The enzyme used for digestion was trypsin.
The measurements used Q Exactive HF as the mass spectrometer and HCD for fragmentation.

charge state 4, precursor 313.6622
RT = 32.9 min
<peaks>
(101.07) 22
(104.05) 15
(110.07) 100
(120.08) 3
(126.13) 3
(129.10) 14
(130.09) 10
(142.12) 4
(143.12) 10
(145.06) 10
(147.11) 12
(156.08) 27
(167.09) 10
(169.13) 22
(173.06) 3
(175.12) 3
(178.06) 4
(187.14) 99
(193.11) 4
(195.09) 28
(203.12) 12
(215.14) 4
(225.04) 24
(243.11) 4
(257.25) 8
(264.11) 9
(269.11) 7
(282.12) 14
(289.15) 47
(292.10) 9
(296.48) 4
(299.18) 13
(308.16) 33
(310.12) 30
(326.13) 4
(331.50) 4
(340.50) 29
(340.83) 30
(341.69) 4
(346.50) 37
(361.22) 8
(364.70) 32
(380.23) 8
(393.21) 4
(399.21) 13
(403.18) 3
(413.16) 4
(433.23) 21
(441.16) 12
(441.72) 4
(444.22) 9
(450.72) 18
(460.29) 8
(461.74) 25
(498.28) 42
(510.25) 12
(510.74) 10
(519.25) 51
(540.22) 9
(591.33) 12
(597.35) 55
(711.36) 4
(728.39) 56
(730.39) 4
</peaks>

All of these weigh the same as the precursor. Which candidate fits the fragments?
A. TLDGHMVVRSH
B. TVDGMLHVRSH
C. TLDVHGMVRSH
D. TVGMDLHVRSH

Candidate A, TLDGHMVVRSH. Looking at matched b and y ions, we get 15 for A, 4 for B, 9 for C and 4 for D.

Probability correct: 99%
Ions assigned:
- immonium M, 104.05
- immonium H, 110.07
- int DG-CO, 145.06
- y1, 156.08
- int GH-CO, 167.09
- int DG, 173.06
- a2, 187.14
- int GH, 195.09
- b2, 215.14
- y2, 243.11
- int HM, 269.11
- y7+++, 289.15
- y5++, 299.18
- y8+++, 308.16
- int DGH, 310.12
- int GHM, 326.13
- y9+++, 346.50
- y6++, 364.70
- y3, 399.21
- y7++, 433.23
- int DGHM, 441.16
- y8++, 461.74
- y4, 498.28
- y9-H2O++, 510.25
- y9-NH3++, 510.74
- y9++, 519.25
- y5, 597.35
- y6-NH3, 711.36
- y6, 728.39